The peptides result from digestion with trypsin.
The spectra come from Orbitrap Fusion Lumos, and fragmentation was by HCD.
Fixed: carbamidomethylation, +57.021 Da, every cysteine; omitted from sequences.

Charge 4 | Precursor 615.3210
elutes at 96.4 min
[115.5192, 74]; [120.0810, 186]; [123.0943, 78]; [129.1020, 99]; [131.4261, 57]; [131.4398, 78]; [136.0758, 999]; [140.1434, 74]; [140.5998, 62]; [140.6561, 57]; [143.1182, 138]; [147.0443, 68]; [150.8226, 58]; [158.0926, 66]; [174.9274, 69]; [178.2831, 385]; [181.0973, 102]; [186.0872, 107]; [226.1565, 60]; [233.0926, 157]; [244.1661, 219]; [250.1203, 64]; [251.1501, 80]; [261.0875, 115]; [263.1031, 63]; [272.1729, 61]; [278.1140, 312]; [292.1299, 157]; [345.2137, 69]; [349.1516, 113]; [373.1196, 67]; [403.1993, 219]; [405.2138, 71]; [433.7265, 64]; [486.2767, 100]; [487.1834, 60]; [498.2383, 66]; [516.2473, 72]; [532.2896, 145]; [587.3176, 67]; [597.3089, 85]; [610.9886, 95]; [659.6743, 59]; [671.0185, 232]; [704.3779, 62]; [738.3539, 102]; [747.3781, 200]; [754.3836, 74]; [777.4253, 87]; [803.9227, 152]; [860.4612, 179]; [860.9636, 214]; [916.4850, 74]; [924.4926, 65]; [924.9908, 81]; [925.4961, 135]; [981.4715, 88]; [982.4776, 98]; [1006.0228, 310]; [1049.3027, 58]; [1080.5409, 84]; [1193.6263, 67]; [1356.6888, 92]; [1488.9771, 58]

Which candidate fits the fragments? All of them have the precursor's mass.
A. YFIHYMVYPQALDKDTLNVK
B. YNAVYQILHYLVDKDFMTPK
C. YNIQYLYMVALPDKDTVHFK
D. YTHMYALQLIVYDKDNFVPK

Option B: YNAVYQILHYLVDKDFMTPK. A count of matched b and y ions gives 1 for A, 17 for B, 1 for C and 1 for D.

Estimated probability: 90%
Ion assignments:
- imm F, 120.0810
- y1-H2O, 129.1020
- imm Y, 136.0758
- int NA-CO, 158.0926
- int NA, 186.0872
- y2-H2O, 226.1565
- y2, 244.1661
- a2, 250.1203
- int LH, 251.1501
- b2-NH3, 261.0875
- int DF, 263.1031
- b2, 278.1140
- int YQ, 292.1299
- y3, 345.2137
- b3, 349.1516
- int YQI, 405.2138
- y7++, 433.7265
- y16+++, 671.0185
- y6, 738.3539
- y12++, 747.3781
- y13++, 803.9227
- y14++, 860.4612
- b14++, 860.9636
- y15++, 924.4926
- y15++ isotope, 924.9908
- y15++ 2nd isotope, 925.4961
- y8, 981.4715
- y8 isotope, 982.4776
- y16++, 1006.0228
- y9, 1080.5409
- y10, 1193.6263
- y11, 1356.6888